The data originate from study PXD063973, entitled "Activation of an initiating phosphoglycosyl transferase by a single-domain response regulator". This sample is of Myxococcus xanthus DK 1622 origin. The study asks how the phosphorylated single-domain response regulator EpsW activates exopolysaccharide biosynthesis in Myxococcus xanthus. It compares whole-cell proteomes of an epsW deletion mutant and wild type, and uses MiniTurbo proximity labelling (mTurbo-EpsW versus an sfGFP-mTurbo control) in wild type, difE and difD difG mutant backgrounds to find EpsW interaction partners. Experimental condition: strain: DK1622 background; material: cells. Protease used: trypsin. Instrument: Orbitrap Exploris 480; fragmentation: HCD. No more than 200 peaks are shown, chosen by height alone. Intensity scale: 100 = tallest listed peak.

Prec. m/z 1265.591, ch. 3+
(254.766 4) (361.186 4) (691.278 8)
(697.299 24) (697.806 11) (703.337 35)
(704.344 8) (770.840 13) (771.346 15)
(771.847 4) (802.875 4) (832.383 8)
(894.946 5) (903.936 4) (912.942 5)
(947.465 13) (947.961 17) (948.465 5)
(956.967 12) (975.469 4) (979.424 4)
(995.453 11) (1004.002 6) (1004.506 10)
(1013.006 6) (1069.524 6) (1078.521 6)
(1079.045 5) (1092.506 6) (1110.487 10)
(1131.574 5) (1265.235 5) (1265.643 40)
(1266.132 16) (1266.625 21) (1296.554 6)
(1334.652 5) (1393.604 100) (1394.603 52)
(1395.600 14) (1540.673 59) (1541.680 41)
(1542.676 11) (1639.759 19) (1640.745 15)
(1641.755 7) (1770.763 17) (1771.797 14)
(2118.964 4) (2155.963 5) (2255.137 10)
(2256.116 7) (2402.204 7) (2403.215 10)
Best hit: LMTKPGGFSPDYSALSTASLMVFPWDYEPSTGDAR
Assignment confidence: 0.90
Other candidates: none close
Backbone bonds with an ion: 12 of 34; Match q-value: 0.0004; Source protein: Phosphoribosyl transferase domain protein (MXAN_1075, Q1DDD8); Organism: Myxococcus xanthus; Observed mass: 3793.751 Da; Termini: one end was not made by the enzyme
Fragment ions: y12 (1393.604) | y13 (1540.673) | y12 isotope (1394.603) | y13 isotope (1541.680) | y7 (703.337) | y12 2+ (697.299) | y14 (1639.759) | b19-NH3 2+ (947.961) | y15 (1770.763) | y13 2+ isotope (771.346) | y12 2nd isotope (1395.600) | y13 2+ (770.840) | b19-H2O 2+ (947.465) | y9 (995.453) | y12 2+ isotope (697.806) | y13 2nd isotope (1542.676) | b20-NH3 2+ (1004.506) | y10 (1110.487) | b22 (2255.137) | b23 isotope (2403.215) | y7 isotope (704.344) | y8 (832.383) | internal-PWDYE (691.278) | b23 (2402.204) | b21-H2O 2+ (1069.524) | b21 2+ (1078.521) | b20-H2O 2+ (1004.002) | b20 2+ (1013.006) | y11 (1296.554) | b18 2+ (912.942) | b19-NH3 2+ isotope (948.465) | b11 (1131.574) | b25-NH3 2+ (1334.652) | b18-H2O 2+ (903.936) | y3 (361.186) | y13 2+ 2nd isotope (771.847)